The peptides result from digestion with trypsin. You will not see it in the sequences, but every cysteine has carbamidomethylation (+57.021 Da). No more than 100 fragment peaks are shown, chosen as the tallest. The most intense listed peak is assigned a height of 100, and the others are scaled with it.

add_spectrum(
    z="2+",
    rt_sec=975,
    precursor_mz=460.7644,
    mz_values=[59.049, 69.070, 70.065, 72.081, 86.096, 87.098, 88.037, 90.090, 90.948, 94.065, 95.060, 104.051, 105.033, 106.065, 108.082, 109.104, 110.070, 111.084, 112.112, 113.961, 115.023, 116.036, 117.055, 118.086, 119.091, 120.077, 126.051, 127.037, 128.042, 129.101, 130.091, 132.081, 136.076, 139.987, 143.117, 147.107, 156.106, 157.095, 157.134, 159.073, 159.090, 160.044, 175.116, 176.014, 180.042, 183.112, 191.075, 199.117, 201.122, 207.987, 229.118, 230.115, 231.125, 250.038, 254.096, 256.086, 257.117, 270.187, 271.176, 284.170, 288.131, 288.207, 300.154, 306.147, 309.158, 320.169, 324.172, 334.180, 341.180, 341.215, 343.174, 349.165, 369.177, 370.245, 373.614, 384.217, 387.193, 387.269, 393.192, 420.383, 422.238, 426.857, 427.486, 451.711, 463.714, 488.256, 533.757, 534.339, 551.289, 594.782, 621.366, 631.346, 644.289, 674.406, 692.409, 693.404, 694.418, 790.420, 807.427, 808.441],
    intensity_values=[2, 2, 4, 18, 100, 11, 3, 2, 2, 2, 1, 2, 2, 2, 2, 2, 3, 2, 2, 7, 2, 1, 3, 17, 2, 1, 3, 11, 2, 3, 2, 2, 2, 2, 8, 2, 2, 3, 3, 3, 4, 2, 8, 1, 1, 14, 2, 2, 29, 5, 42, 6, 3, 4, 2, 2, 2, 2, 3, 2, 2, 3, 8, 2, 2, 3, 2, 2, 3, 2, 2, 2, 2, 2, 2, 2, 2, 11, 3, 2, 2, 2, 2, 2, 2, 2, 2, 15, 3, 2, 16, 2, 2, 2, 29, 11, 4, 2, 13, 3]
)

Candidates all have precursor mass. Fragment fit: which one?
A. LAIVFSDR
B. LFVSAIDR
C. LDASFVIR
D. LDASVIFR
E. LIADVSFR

Answer: C, LDASFVIR. Matched fragment ions of the b and y series: 2 for A, 2 for B, 10 for C, 8 for D and 2 for E.

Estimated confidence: confident, 99%
What each peak is: 86.096 -> L/I immonium | 229.118 -> b2+ | 692.409 -> y6+ | 201.122 -> a2+ | 72.081 -> V immonium | 621.366 -> y5+ | 534.339 -> y4+ | 807.427 -> y7+ | 387.269 -> y3+ | 87.098 -> L/I immonium M+1 | 175.116 -> y1+ | 300.154 -> b3+ | 288.207 -> y2+ | 271.176 -> y2-NH3+ | 674.406 -> y6-H2O+ | 370.245 -> y3-NH3+ | 790.420 -> y7-NH3+ | 387.193 -> b4+ | 369.177 -> b4-H2O+